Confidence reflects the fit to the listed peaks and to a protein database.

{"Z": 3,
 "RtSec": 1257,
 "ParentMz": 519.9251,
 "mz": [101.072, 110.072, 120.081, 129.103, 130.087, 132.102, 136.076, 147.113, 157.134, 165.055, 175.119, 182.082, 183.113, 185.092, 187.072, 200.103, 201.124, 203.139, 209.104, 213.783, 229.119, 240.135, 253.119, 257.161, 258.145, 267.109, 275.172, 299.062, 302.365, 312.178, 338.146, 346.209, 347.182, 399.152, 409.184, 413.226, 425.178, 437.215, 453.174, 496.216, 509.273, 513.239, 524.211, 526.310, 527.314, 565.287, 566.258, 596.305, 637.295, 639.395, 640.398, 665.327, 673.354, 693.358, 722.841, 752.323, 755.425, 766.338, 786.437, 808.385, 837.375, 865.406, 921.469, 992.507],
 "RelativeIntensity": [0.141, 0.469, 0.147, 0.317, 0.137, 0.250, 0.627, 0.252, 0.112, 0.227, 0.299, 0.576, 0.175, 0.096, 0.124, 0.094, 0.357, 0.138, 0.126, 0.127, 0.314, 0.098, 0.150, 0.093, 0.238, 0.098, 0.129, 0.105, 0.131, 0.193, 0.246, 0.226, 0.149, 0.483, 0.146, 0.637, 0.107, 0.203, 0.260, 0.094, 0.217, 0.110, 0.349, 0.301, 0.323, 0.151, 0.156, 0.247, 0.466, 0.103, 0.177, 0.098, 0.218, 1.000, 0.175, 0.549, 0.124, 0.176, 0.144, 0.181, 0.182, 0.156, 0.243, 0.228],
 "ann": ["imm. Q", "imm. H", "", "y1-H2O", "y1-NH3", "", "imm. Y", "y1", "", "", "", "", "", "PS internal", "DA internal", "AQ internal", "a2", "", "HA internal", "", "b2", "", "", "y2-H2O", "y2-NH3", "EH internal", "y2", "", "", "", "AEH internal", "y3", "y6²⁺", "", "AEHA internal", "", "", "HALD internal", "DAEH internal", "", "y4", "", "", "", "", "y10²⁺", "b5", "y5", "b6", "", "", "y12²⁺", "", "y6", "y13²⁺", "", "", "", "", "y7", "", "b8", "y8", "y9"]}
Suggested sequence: IDAEHALDPSYAQK (firm, 99%)
Calculated mass: 1556.7471 Da
Precursor mass error: +4.1 ppm
Matched intensity: 55%
Bonds covered: 12 of 13
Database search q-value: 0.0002
Precursor neutral mass: 1556.753 Da

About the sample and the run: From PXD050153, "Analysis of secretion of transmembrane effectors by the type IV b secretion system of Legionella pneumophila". The origin of the sample is Legionella pneumophila. For digestion, trypsin was used. Instrument: Q Exactive (fragmentation by HCD).